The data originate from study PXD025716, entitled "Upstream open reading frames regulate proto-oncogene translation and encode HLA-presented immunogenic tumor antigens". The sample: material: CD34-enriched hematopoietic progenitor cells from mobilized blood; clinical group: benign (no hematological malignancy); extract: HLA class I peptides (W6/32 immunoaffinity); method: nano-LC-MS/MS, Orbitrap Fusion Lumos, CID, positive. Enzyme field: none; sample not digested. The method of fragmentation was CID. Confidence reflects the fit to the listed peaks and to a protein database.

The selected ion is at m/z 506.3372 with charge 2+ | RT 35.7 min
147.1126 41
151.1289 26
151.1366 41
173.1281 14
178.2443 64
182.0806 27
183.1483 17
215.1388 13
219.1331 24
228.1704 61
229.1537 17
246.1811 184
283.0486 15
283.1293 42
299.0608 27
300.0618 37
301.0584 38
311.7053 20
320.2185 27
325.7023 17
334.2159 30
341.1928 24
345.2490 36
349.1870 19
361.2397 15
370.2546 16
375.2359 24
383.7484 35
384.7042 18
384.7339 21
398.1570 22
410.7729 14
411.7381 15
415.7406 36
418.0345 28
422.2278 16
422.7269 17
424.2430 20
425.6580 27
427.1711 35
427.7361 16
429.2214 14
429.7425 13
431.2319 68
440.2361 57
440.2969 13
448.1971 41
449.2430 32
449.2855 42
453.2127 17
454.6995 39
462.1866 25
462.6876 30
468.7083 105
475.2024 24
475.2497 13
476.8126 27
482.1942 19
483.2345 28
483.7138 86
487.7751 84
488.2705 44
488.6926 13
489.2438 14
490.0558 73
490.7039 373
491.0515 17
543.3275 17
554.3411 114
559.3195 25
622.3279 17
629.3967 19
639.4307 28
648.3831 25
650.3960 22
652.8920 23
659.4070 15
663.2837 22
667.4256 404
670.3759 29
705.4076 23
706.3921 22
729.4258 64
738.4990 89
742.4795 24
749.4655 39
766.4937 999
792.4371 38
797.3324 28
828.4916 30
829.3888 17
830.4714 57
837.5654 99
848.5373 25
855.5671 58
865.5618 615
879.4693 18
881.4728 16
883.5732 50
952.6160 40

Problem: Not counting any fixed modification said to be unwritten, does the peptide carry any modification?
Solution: None.

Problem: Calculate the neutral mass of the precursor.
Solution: It is 1010.660 Da, since (m/z − 1.00728) × 2 gives that value.

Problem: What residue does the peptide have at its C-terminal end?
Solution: K, that is, lysine.

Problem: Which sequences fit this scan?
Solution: RLLGNLVVK
Confidence in the match: confident
Alternatives: none

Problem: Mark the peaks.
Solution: 147.1126 y_1, 246.1811 y_2, 345.2490 y_3, 629.3967 y_6, 742.4795 y_7, 855.5671 y_8, 440.2969 b_4, 554.3411 b_5, 667.4256 b_6, 334.2159 b_6++, 766.4937 b_7, 383.7484 b_7++, 865.5618 b_8, 228.1704 y_2-H2O, 229.1537 y_2-NH3, 650.3960 b_6-NH3, 325.7023 b_6-NH3++, 749.4655 b_7-NH3, 375.2359 b_7-NH3++, 848.5373 b_8-NH3, 639.4307 a_6, 738.4990 a_7, 837.5654 a_8
Looks chimeric with: SPRPPLGSSL (2+, m/z 505.79): 219.1331 y_2, 341.1928 b_3, 648.3831 b_6, 670.3759 y_7, 705.4076 b_7, 792.4371 b_8, 879.4693 b_9